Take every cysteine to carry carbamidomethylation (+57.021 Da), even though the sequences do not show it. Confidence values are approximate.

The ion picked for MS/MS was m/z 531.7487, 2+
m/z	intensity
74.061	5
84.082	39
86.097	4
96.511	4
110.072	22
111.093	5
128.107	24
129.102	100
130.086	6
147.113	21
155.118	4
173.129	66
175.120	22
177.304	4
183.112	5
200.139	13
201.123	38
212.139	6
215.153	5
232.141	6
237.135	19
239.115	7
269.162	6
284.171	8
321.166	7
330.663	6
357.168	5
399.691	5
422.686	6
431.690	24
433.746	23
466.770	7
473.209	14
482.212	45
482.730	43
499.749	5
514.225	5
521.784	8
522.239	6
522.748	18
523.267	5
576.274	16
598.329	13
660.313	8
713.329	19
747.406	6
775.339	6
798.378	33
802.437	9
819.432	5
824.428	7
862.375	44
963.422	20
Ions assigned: [(147.11, "y1 +K"), (284.17, "y2 +H"), (660.31, "y5 +M(ox)QT"), (330.66, "y5 2+"), (775.34, "y6 +D"), (862.38, "y7 +S"), (431.69, "y7 2+"), (963.42, "y8 +T"), (482.21, "y8 2+"), (201.12, "b2 +VT"), (129.10, "y1-H2O"), (130.09, "y1-NH3"), (798.38, "y7-CH4SO"), (399.69, "y7-CH4SO 2+"), (422.69, "y7-H2O 2+"), (473.21, "y8-H2O 2+"), (183.11, "b2-H2O"), (173.13, "a2"), (499.75, "p-CH4SO 2+"), (522.75, "p-H2O 2+"), (239.12, "internal TH"), (74.06, "T immonium"), (84.08, "K-NH3 immonium"), (110.07, "H immonium")]
Assignment: VTSDM(ox)QTHK 0.99
Elemental formula: C42H71N13O17S | Calculated mass: 1061.4812 Da | Precursor mass error: +1.6 ppm | Share of listed intensity explained: 64%

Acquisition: Material from Nasonia vitripennis was analysed. Proteins were digested with trypsin. Which instrument? Q Exactive HF.